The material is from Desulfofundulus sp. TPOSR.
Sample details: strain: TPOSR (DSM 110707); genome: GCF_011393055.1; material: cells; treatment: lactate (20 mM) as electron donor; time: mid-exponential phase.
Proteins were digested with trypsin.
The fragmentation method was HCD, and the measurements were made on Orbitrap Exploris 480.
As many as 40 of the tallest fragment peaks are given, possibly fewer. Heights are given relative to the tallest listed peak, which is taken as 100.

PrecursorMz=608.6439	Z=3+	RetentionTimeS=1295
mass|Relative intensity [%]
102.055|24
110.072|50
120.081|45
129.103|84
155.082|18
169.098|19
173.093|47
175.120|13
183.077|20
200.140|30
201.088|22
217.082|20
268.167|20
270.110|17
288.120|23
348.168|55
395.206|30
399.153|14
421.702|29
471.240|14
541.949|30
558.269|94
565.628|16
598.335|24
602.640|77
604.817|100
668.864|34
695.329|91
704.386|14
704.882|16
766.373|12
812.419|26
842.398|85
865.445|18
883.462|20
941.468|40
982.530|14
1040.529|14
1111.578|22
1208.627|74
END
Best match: EASEAKPAVVFHYGYR
Probability: 99%
Lower-ranked matches: n/a
Elemental formula: C84H122N22O24; Intensity explained: 91%; Bonds covered: 14 of 15; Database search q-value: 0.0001; Protein match: Thiosulfate reductase / polysulfide reductase chain A (SAMN02745219_00144, A0A1M6AHT1); Position in protein: 278-293; Precursor neutral mass: 1822.910 Da; Stretches of unproven order: G14-Y15
Annotation: y_10++ at 604.817, y_4+ at 558.269, y_5+ at 695.329, y_6+ at 842.398, precursor-H2O+++ at 602.640, y_10+ at 1208.627, y_5++ at 348.168, H immonium at 110.072, a_2+ at 173.093, F immonium at 120.081, y_7+ at 941.468, y_11++ at 668.864, y_3+ at 395.206, int. AK at 200.140, y_14+++ at 541.949, y_6++ at 421.702, y_14++ at 812.419, a_1+ at 102.055, b_3+ at 288.120, b_2+ at 201.088, y_9+ at 1111.578, int. SE at 217.082, int. PAV at 268.167, b_2-H2O+ at 183.077, b_9+ at 883.462, int. PA at 169.098, b_9-H2O+ at 865.445, b_3-H2O+ at 270.110, y_12++ iso1 at 704.882, y_15+++ at 565.628, y_12++ at 704.386, b_4-H2O+ at 399.153, b_10+ at 982.530, y_8+ at 1040.529, y_7++ at 471.240, y_1+ at 175.120, b_8-H2O+ at 766.373